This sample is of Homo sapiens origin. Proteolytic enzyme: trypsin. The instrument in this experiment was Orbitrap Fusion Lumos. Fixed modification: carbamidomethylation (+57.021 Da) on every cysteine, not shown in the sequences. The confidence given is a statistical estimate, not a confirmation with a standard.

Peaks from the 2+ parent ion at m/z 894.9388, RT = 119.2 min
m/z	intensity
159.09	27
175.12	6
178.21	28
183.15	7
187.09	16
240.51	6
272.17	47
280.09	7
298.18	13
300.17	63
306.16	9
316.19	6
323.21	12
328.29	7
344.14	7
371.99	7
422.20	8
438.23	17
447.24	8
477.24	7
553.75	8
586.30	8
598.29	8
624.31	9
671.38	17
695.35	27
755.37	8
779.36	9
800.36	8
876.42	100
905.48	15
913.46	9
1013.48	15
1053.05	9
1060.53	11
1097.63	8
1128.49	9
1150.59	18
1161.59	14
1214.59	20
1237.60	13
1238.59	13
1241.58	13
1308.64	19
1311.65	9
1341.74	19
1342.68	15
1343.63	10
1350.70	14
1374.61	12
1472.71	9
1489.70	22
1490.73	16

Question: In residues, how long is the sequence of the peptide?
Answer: 14 residues in total.

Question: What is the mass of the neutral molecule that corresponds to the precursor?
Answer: Evaluating 2 × (m/z − 1.00728) gives 1787.863 Da.

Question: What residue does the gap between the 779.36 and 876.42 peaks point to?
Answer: That is a gap of 97.06, so it matches proline (P) (residue mass 97.05).

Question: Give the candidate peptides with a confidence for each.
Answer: LWFTLDHPPKDWAY
Probability: 99%

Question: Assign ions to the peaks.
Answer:
y7 876.42
b2 300.17
a2 272.17
internal-PPKDWA 695.35
immonium W 159.09
y12 1489.70
internal-PPKD 438.23
y8 1013.48
b11 1350.70
y10 1241.58
internal-PPK 323.21
y12-NH3 1472.71
y9 1128.49
y6 779.36
b7 913.46
internal-PPKDW 624.31
b3 447.24
internal-PKDWA 598.29

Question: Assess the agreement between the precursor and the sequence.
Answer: The error is -2.3 ppm relative to the theoretical m/z of 894.9408.